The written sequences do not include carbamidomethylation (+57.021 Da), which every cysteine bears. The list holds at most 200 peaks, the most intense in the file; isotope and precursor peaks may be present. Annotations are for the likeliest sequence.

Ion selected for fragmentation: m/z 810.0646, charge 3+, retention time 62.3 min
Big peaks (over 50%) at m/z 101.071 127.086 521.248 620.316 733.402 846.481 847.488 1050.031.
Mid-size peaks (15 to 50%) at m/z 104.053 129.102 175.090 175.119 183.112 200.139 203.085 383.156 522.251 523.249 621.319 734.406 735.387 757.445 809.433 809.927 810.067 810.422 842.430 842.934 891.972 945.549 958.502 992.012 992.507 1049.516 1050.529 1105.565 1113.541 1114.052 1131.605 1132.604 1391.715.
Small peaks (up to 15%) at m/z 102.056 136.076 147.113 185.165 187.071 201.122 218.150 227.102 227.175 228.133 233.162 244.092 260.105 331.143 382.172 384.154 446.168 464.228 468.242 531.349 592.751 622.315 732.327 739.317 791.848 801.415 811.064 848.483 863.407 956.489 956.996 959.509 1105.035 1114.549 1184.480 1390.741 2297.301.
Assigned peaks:
- y(1) +R, 175.12
- y(4) +GMT, 464.23
- y(5) +G, 521.25
- y(6) +V, 620.32
- y(7) +L, 733.40
- y(8) +I, 846.48
- y(9) +V, 945.55
- y(11) +GE, 1131.61
- y(16)^2, 842.43
- y(17)^2 +V, 891.97
- y(18)^2 +E, 956.49
- y(19)^2 +A, 992.01
- y(20)^2 +D, 1049.52
- y(21)^2 +Q, 1113.54
- b(2) +AM, 203.09
- b(3) +Q, 331.14
- b(4) +D, 446.17
- b(11), 1184.48
- b(11)^2, 592.75
- b(15)^2, 791.85
- y(21)-17^2, 1105.04
- a(2), 175.09
- precursor^3, 810.07
- internal-DA, 187.07
- internal-IL, 227.18
- internal-QD, 244.09
- internal-MQ, 260.11
- Q immonium, 101.07
- E immonium, 102.06
- M immonium, 104.05
- y(5) M+1, 522.25
- y(6) M+1, 621.32
- y(7) M+1, 734.41
- y(16)^2 M+1, 842.93
- y(8) M+1, 847.49
- y(18)^2 M+1, 957.00
- y(19)^2 M+1, 992.51
- y(21)^2 M+1, 1114.05
- y(21)^2 M+2, 1114.55
- y(11) M+1, 1132.60
Proposed peptide: AMQDAEVSKSDIGEVILVGGMTR plus a sodium ion in place of a proton (+21.982 Da), site not determined (confidence 90%)
Protein match: Stress-70 protein, mitochondrial (HSPA9, P38646) | Residues: 369-391 | Organism: Homo sapiens | Measured neutral mass: 2427.172 Da

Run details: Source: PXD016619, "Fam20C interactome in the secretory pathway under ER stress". Taxonomy: Homo sapiens. Recorded for this sample: strain: HepG2; material: cells; genotype: FLAG-tagged Fam20C overexpression; extract: anti-FLAG immunoprecipitation, in-gel digest. The proteins had been digested by trypsin. Note that the data were acquired on Q Exactive with HCD fragmentation.